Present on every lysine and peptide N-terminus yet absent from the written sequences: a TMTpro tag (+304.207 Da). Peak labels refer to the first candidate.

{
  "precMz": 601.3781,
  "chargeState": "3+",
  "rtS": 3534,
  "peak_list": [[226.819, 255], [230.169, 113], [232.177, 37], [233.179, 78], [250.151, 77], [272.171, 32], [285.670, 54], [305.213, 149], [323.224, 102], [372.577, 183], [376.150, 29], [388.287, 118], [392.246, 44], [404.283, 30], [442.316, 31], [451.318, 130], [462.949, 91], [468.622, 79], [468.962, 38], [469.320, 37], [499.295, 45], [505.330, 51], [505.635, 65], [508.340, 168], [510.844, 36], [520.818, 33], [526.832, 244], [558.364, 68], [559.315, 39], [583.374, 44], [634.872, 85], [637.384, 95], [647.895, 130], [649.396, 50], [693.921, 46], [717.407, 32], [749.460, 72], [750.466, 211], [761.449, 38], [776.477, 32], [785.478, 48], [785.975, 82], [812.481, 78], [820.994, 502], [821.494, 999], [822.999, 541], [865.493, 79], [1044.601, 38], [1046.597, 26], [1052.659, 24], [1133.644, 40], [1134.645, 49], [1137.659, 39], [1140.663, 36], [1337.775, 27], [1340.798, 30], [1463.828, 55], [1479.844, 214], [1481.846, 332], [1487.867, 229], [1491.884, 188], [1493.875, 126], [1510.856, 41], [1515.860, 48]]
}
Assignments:
451.32	y1
508.34	y2
637.38	y3
750.47	y4
865.49	y5
649.40	y6(2+)
392.25	b1
505.33	b2
469.32	b3(2+)
1052.66	b4
526.83	b4(2+)
583.37	b5(2+)
647.90	b6(2+)
305.21	intact tag
Sequence: SLKDLEGK (0.70) / SIKDLEGK (0.30)
Precursor neutral mass: 1801.112 Da

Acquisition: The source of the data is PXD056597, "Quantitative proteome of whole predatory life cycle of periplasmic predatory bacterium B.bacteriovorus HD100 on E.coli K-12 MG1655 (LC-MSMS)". Species: Bdellovibrio bacteriovorus HD100. The sample: strain: HD100 and K-12 MG1655; material: cell pellet; genotype: wild type; medium: Ca/HEPES buffer. Proteolytic enzyme: trypsin. Measured on Orbitrap Fusion Lumos.